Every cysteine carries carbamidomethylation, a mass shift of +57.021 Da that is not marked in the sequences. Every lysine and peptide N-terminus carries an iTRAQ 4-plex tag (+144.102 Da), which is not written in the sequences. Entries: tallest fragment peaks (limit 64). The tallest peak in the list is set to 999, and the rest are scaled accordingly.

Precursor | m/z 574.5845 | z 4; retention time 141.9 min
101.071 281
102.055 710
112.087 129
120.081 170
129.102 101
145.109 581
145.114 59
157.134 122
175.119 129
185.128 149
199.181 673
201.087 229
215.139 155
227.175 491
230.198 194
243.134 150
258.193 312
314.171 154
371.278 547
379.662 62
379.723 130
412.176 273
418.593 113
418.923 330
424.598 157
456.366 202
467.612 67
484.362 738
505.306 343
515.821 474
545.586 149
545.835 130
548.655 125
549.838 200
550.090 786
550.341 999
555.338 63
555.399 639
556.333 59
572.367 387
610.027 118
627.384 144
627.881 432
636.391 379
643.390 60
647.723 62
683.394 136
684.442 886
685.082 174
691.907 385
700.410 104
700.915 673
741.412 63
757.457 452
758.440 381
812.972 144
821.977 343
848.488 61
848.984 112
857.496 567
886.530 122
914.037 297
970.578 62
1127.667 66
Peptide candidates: {"ILLAELEQLKGQGKS(ph)R": "99%"}
Modifications: phosphorylation on S15; Cleavages seen: 6 of 15; From protein: Vimentin (Vim, P20152); Position in protein: 130-145
Ion assignments:
  101.071 imm. Q
  102.055 imm. E
  112.087 imm. R-NH3
  145.109 intact tag
  157.134 internal LA-CO
  175.119 y1
  185.128 internal LA
  199.181 internal LL-CO
  201.087 internal AE
  215.139 internal EL-CO
  227.175 internal LL
  230.198 a1
  243.134 internal EL
  258.193 b1
  314.171 internal LAE
  371.278 b2
  379.723 y6-H3PO4^2+
  456.366 a3
  484.362 b3
  515.821 y7-H3PO4^2+
  550.090 precursor-H3PO4^4+
  550.341 precursor-H3PO4^4+ iso1
  555.399 b4
  572.367 y8-H3PO4^2+
  636.391 y9-H3PO4^2+
  643.390 internal EQLK
  684.442 b5
  700.915 y10-H3PO4^2+
  757.457 y11-H3PO4^2+
  758.440 y6-H3PO4
  821.977 y12-H3PO4^2+
  857.496 y13-H3PO4^2+
  914.037 y14-H3PO4^2+
  970.578 y15-H3PO4^2+

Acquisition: Biological source: Mus musculus. Experimental condition: material: primary astrocytes; extract: singly phosphorylated peptides; fraction: 2. Digestion of the proteins employed trypsin. Mass spectrometer used: Q Exactive.